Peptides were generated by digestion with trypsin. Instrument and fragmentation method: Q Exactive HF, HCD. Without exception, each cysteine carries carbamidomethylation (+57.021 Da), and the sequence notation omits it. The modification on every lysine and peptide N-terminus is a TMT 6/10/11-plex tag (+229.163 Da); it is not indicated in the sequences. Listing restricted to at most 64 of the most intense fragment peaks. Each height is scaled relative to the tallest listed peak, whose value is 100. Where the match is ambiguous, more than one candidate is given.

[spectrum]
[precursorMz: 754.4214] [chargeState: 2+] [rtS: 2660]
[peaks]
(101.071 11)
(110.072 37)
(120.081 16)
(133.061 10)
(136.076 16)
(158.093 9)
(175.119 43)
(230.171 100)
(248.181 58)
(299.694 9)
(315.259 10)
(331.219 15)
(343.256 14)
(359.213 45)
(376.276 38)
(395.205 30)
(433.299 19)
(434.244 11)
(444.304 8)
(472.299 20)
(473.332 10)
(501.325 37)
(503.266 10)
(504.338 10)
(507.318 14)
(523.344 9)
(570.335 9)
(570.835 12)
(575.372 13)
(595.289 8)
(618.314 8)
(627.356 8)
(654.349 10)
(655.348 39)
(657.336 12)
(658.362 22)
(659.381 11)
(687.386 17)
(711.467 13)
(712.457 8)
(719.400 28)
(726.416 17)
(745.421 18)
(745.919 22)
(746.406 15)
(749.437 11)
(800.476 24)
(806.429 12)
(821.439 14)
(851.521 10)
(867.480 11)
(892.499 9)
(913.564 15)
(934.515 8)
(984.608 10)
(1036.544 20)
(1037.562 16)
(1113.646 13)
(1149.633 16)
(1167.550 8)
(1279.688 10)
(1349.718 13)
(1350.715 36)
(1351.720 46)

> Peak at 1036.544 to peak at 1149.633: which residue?
The difference is 113.089, which corresponds to leucine or isoleucine (L/I), residue mass 113.084.

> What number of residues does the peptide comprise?
Peptide length = 11 residues.

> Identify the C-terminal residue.
Arginine (R).

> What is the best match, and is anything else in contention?
1. EISQLIAEGYR [0.99]

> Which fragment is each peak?
mz,ion
175.119,y1
395.205,y3
595.289,y5
821.439,y7
1036.544,y9
1149.633,y10
359.213,b1
472.299,b2
687.386,b4
800.476,b5
913.564,b6
984.608,b7
1113.646,b8
158.093,y1-NH3
331.219,a1
444.304,a2
745.421,p-H2O^2+
745.919,p-NH3^2+
101.071,immonium Q
136.076,immonium Y
230.171,cleaved tag

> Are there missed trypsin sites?
No site was missed.

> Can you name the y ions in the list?
y1, y3, y5, y7, y9 and y10.